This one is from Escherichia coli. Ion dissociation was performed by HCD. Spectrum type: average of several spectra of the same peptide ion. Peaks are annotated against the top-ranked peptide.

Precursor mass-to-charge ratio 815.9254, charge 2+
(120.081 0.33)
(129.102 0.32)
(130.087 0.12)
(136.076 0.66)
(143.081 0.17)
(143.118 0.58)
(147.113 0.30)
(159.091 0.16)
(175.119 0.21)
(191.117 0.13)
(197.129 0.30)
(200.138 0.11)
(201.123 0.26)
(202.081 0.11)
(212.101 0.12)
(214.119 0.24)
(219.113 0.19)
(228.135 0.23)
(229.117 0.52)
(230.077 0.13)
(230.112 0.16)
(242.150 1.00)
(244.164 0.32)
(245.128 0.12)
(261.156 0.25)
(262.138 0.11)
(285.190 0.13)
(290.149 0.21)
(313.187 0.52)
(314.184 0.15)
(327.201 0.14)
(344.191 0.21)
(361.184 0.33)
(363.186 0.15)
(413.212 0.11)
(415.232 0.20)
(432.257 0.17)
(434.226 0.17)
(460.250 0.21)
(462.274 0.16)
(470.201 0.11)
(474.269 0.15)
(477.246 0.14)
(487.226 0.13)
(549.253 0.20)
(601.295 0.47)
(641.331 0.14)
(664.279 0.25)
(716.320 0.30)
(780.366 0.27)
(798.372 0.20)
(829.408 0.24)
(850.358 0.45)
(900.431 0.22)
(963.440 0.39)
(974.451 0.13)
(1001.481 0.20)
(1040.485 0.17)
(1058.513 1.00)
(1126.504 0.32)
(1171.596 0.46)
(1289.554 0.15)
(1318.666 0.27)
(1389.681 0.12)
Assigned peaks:
y1 +K	147.11
y3 +HP(+31.99)	413.21
y5 +ST	601.30
y6 +D	716.32
y7 +I	829.41
y8 +A	900.43
y9 +T	1001.48
y10 +G	1058.51
y11 +L	1171.60
y12 +F	1318.67
b2 +AA	143.08
b3 +V	242.15
b4 +A	313.19
b5 +F	460.25
y1-H2O	129.10
y1-NH3	130.09
a4	285.19
a5	432.26
int(GTA-H2O)	212.10
int(GTA)	230.11
immonium F	120.08
Top hit: AAVAFLGTAIDSTHP(+31.99)K
Probability correct: 99%
Other candidates: none close
Theoretical neutral mass: 1629.8362 Da | Share of listed intensity explained: 41% | Backbone bonds with an ion: 12 of 15 | Residues the ladder does not order: S12-T13, H14-P15